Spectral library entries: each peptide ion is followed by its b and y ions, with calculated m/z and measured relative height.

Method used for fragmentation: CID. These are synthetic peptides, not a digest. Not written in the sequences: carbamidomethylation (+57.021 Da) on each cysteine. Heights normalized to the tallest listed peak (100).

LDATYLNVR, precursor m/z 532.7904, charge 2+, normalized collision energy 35
229.118 25 b2
383.216 25 y6(2+)
388.230 38 y3
401.203 25 b4
418.735 25 y7(2+)
501.314 75 y4
564.266 25 b5
664.378 100 y5
677.350 12 b6
765.425 38 y6
836.462 75 y7

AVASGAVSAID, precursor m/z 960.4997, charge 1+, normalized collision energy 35
386.203 3 b5
457.241 3 b6
556.309 15 b7
632.325 2 y7
643.341 9 b8
714.378 29 b9
719.357 4 y8
790.394 5 y9
827.462 100 b10
889.463 2 y10

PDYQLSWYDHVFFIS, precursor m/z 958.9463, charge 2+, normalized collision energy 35
366.202 1 y3
376.150 3 b3
504.209 10 b4
513.271 2 y4
514.248 1 y8(2+)
607.287 2 y9(2+)
612.339 1 y5
617.293 9 b5
650.803 2 y10(2+)
653.280 3 b10(2+)
702.815 6 b11(2+)
704.325 4 b6
707.346 2 y11(2+)
749.398 5 y6
771.375 2 y12(2+)
776.349 28 b12(2+)
849.883 100 b13(2+)
852.906 4 y13(2+)
864.425 6 y7
890.404 6 b7
906.425 62 b14(2+)
910.420 2 y14(2+)
1027.488 9 y8
1053.468 3 b8
1168.495 4 b9
1213.568 8 y9
1300.600 12 y10
1305.553 5 b10
1404.622 9 b11
1413.684 2 y11
1551.690 14 b12
1698.759 5 b13

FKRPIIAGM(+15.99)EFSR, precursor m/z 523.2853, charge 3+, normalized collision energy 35
175.119 4 y1
262.151 19 y2
276.171 11 b2
321.708 11 b5(2+)
343.152 44 y5(2+)
371.663 19 y6(2+)
378.250 59 b6(2+)
407.182 52 y7(2+)
409.219 48 y3
413.769 59 b7(2+)
432.272 19 b3
442.279 41 b8(2+)
463.724 11 y8(2+)
515.797 41 b9(2+)
538.262 70 y4
568.792 11 y10(2+)
580.318 37 b10(2+)
642.409 30 b5
646.843 70 y11(2+)
653.852 22 b11(2+)
685.297 30 y5
697.368 7 b12(2+)
710.890 19 y12(2+)
742.319 100 y6
755.493 52 b6
813.356 81 y7
826.530 33 b7
883.551 11 b8
926.440 4 y8

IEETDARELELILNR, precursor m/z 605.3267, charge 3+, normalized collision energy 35
243.134 12 b2
289.162 4 y2
372.177 2 b3
402.246 22 y3
473.224 3 b4
515.330 18 y4
529.262 4 b9(2+)
578.346 2 y9(2+)
588.251 4 b5
593.783 13 b10(2+)
613.864 15 y10(2+)
628.414 12 y5
650.325 20 b11(2+)
671.378 6 y11(2+)
706.867 15 b12(2+)
721.902 19 y12(2+)
757.457 7 y6
763.409 5 b13(2+)
786.423 100 y13(2+)
815.389 3 b7
850.944 25 y14(2+)
944.432 2 b8
1057.516 1 b9
1186.559 3 b10
1299.643 2 b11

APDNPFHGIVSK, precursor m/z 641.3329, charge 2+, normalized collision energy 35
234.145 19 y2
284.124 8 b3
320.692 2 y6(2+)
333.213 20 y3
394.227 3 y7(2+)
398.167 24 b4
418.688 1 b8(2+)
442.753 18 y8(2+)
446.297 5 y4
475.230 5 b9(2+)
495.220 3 b5
499.775 74 y9(2+)
503.319 46 y5
524.764 6 b10(2+)
557.288 62 y10(2+)
568.280 5 b11(2+)
605.814 100 y11(2+)
779.347 32 b7
787.446 14 y7
836.369 6 b8
884.499 93 y8
949.453 36 b9
998.542 31 y9
1048.521 53 b10
1113.569 20 y10
1135.553 15 b11

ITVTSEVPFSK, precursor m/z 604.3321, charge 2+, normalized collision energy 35
215.139 14 b2
234.145 2 y2
314.207 1 b3
381.213 3 y3
397.208 6 y7(2+)
415.255 13 b4
447.732 1 y8(2+)
478.266 100 y4
497.266 19 y9(2+)
502.287 3 b5
547.790 3 y10(2+)
577.334 27 y5
631.330 8 b6
706.377 25 y6
730.398 29 b7
793.409 38 y7
894.457 54 y8
974.519 2 b9
993.525 54 y9
1061.551 2 b10
1094.573 7 y10

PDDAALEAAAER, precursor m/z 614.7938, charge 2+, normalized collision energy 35
175.119 5 y1
213.087 13 b2
304.162 7 y2
323.661 4 y6(2+)
328.114 44 b3
375.199 24 y3
380.203 2 y7(2+)
399.151 24 b4
415.722 2 y8(2+)
446.236 31 y4
451.241 7 y9(2+)
470.188 33 b5
508.754 5 y10(2+)
517.273 64 y5
566.267 11 y11(2+)
583.272 56 b6
646.315 100 y6
712.315 29 b7
759.400 89 y7
783.352 16 b8
830.437 64 y8
854.389 13 b9
901.474 20 y9
925.426 5 b10
1016.501 25 y10
1054.469 15 b11
1131.528 11 y11

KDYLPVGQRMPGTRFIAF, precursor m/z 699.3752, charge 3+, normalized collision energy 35
244.129 3 b2
520.277 6 b4
594.813 1 b10(2+)
617.329 3 b5
690.864 4 y12(2+)
740.398 3 y13(2+)
788.924 100 y14(2+)
845.466 15 y15(2+)
908.499 3 y8
926.998 42 y16(2+)
966.020 1 b17(2+)
984.512 83 y17(2+)